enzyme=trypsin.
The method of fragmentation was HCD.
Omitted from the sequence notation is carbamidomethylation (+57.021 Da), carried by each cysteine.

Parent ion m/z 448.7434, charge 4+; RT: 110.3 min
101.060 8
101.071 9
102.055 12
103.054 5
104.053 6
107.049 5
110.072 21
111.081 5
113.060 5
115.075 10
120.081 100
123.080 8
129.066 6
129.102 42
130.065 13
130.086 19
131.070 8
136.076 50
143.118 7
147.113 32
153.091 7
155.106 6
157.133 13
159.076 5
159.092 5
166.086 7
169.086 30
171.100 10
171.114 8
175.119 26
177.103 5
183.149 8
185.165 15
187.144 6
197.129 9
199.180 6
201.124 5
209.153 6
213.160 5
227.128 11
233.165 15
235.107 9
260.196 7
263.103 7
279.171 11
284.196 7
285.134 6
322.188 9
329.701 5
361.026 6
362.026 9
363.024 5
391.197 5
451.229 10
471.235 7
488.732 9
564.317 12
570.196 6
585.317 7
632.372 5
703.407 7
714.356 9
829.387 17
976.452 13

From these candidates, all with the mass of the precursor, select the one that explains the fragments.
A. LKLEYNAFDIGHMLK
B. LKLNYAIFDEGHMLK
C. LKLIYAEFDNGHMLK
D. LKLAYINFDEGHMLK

Option B. For the b and y ions, the match counts are 3 for A, 9 for B, 3 for C and 7 for D.

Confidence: almost certain
Annotated peaks: 102.055 imm(E), 104.053 imm(M), 110.072 imm(H), 120.081 imm(F), 129.102 y1-H2O+, 130.086 y1-NH3+, 136.076 imm(Y), 147.113 y1+, 260.196 y2+, 391.197 LNY internal, 488.732 y8++, 585.317 y5+, 632.372 b5+, 703.407 b6+, 714.356 y6+, 829.387 y7+, 976.452 y8+